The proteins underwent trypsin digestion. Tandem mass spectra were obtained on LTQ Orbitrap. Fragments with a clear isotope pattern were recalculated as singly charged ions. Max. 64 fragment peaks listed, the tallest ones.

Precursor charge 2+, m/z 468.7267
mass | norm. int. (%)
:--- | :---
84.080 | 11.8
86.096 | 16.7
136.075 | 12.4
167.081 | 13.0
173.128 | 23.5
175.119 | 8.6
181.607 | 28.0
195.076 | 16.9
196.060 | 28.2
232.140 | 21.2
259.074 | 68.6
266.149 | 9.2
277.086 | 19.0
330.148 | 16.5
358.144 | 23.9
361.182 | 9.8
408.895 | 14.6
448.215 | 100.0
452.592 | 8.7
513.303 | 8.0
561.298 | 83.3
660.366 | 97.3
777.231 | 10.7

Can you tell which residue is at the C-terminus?
That is arginine (R).

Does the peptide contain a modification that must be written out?
Yes: oxidation on M2.

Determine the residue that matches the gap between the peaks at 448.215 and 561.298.
A difference of 113.083 is observed; it matches leucine or isoleucine (L/I), residue mass 113.084.

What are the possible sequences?
#1 EM(+15.99)VLSEGR (99%)

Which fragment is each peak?
y1 175.119 | y2 232.140 | y3 361.182 | y4 448.215 | y5 561.298 | y6 660.366 | b2 277.086 | b2-H2O 259.074 | b3-H2O 358.144 | immonium L/I 86.096

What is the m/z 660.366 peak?
For m/z 660.366, the assignment is y6: the last 6 residues (VLSEGR), charge 1+.